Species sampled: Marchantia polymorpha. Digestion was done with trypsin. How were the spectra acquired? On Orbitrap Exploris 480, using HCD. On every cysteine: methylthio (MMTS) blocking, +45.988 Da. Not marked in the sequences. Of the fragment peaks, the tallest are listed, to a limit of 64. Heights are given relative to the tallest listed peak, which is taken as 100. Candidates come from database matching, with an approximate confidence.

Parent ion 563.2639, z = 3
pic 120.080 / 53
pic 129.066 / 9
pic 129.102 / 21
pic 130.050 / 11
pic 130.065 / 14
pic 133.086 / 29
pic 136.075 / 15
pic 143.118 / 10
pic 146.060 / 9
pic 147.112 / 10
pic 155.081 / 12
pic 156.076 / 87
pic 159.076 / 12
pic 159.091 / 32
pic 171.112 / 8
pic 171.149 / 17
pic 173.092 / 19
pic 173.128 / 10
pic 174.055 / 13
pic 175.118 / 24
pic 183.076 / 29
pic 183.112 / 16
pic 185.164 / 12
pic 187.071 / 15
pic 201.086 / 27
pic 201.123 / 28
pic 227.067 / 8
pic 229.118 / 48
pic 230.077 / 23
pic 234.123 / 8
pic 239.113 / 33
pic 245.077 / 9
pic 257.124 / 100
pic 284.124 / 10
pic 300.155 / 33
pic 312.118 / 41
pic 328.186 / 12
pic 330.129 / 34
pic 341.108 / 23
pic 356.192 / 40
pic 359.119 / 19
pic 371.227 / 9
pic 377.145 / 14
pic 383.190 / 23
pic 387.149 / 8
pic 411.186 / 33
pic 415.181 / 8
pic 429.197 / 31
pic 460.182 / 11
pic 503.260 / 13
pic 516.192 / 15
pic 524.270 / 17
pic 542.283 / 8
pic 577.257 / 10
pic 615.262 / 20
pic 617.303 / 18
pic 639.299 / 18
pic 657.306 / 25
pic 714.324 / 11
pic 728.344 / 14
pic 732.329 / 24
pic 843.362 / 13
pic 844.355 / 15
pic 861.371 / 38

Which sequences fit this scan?
EAEVIDAVEDNFVTH (99%)

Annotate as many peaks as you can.
- imm(F), 120.080
- y2++, 129.066
- internal AV-CO, 143.118
- y1, 156.076
- internal DA-CO, 159.076
- internal AV, 171.112
- a2, 173.092
- internal VT-CO, 173.128
- b2-H2O, 183.076
- internal VT-H2O, 183.112
- internal DA, 187.071
- b2, 201.086
- internal VT, 201.123
- internal ED-H2O, 227.067
- internal EV, 229.118
- internal DN, 230.077
- y2-H2O, 239.113
- internal ED, 245.077
- y2, 257.124
- internal AEV, 300.155
- b3-H2O, 312.118
- internal VID, 328.186
- b3, 330.129
- internal EDN-H2O, 341.108
- y3, 356.192
- internal EDN, 359.119
- internal DNF, 377.145
- b4-H2O, 411.186
- internal DAVE, 415.181
- b4, 429.197
- y4, 503.260
- b5-H2O, 524.270
- b5, 542.283
- y5, 617.303
- b6-H2O, 639.299
- b6, 657.306
- y6-H2O, 714.324
- b7, 728.344
- y6, 732.329
- y7-H2O, 843.362
- y7, 861.371

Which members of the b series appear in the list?
b2, b3, b4, b5, b6 and b7.

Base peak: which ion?
That peak, m/z 257.124, is y2: the last 2 residues (TH), charge 1+.

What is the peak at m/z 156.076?
m/z 156.076 is labelled y1, which refers to the last residue (H), charge 1+.